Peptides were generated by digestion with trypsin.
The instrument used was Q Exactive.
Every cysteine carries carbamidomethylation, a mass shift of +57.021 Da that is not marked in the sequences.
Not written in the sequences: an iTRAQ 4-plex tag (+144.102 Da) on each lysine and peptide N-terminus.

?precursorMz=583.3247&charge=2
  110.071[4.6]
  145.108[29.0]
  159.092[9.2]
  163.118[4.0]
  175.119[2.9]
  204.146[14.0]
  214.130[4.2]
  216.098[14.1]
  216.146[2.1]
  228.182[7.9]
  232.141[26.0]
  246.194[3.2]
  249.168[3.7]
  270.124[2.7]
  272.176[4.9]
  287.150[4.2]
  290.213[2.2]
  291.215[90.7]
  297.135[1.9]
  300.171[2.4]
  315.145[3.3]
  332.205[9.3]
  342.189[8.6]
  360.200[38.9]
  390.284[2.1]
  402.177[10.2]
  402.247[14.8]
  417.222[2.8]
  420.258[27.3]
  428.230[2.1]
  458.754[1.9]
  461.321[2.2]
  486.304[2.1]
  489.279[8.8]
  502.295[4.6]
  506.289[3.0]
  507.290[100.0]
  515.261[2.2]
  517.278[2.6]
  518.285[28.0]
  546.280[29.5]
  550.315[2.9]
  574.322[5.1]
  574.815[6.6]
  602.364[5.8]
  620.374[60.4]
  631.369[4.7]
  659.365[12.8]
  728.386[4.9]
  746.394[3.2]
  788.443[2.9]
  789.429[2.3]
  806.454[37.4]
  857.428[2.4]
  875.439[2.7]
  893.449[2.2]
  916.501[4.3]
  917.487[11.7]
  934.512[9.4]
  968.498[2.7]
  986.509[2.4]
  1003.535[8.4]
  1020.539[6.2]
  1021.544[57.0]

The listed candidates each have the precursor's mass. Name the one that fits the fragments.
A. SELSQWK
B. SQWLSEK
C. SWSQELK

B
Number of matched b and y ions: 4 for A, 12 for B and 4 for C.

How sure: 99%
Assignments:
* 507.290 = y3
* 291.215 = y1
* 620.374 = y4
* 360.200 = b2
* 806.454 = y5
* 546.280 = b3
* 145.108 = tag ion
* 518.285 = a3
* 420.258 = y2
* 232.141 = b1
* 402.247 = y2-H2O
* 204.146 = a1
* 659.365 = b4
* 917.487 = y6-NH3
* 934.512 = y6
* 332.205 = a2
* 159.092 = imm(W)
* 489.279 = y3-H2O
* 342.189 = b2-H2O
* 574.815 = p-NH3++
* 602.364 = y4-H2O
* 574.322 = p-H2O++
* 728.386 = b5-H2O
* 272.176 = internal WL-CO
* 631.369 = a4
* 916.501 = y6-H2O
* 287.150 = internal QW-CO
* 315.145 = internal QW
* 746.394 = b5
* 788.443 = y5-H2O
* 875.439 = b6
* 300.171 = internal WL
* 857.428 = b6-H2O
* 789.429 = y5-NH3
* 515.261 = internal QWLS
* 428.230 = internal QWL
* 458.754 = y6-H2O++